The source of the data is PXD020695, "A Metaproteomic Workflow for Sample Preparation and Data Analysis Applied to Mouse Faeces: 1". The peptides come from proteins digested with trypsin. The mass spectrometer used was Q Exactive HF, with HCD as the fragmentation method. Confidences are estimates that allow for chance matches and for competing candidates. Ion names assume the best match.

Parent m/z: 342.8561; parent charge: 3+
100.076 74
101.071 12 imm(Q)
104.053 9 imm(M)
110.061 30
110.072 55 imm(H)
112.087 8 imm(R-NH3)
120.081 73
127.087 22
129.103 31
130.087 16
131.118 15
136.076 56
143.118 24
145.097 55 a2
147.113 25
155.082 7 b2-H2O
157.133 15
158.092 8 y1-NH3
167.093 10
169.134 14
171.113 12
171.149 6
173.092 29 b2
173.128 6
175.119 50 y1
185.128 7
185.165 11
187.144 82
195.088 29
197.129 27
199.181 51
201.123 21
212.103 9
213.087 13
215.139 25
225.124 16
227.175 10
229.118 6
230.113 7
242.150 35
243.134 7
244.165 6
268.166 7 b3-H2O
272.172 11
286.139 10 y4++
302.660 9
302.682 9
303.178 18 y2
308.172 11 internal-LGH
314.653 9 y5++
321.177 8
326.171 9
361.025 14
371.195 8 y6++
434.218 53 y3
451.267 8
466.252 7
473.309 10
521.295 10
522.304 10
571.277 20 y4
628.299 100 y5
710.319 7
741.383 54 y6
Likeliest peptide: ATILGHMQR (prob. 0.99)
Modified residues: none
Formula: C43H75N15O12S
Share of listed intensity explained: 37%
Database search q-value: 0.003
Precursor neutral mass: 1025.546 Da
Residues whose order the peaks leave open: A1-T2